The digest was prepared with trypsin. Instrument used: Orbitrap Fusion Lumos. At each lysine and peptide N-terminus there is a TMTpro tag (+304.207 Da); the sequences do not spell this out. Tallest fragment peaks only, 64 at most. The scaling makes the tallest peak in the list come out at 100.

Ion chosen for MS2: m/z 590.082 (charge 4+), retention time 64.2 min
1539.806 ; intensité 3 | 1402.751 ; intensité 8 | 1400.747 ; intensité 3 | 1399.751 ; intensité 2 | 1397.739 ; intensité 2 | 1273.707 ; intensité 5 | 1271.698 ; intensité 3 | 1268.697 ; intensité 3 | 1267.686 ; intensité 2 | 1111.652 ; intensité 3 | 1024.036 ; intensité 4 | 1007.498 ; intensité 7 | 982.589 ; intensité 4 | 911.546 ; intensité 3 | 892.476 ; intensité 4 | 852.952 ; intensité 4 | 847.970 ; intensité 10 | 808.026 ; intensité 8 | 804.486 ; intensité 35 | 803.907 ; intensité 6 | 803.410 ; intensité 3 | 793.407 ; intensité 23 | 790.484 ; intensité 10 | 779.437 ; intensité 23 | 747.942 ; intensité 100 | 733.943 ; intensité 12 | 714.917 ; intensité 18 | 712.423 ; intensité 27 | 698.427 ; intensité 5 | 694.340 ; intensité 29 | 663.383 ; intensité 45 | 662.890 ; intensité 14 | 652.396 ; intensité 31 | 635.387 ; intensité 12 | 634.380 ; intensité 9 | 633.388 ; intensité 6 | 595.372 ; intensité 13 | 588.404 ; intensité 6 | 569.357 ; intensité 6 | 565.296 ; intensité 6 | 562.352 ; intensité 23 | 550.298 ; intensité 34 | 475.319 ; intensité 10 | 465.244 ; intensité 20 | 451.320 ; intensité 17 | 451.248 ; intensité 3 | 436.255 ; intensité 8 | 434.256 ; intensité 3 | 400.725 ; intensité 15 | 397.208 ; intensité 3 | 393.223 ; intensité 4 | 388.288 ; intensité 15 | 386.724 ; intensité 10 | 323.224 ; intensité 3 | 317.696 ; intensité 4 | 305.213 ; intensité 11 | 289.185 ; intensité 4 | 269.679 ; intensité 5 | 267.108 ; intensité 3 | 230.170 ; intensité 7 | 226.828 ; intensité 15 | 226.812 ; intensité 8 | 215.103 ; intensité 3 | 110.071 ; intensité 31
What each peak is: 110.07 immonium H, 305.21 intact tag, 393.22 y_3, 400.73 b_4²⁺, 436.26 b_1, 465.24 b_5²⁺, 550.30 b_2, 569.36 y_7²⁺, 633.39 y_8²⁺, 635.39 a_3, 663.38 b_3, 714.92 y_9²⁺, 779.44 y_10²⁺, 847.97 y_11²⁺
Rank 1: MNLHEYQAKQLFAR 0.99
Mods: only the fixed ones; Monoisotopic mass: 2356.2971 Da; Matched intensity: 31%; Bond coverage: 8 of 13; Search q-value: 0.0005; Precursor neutral mass: 2356.299 Da; Residues the ladder does not order: A8-L11, F12-R14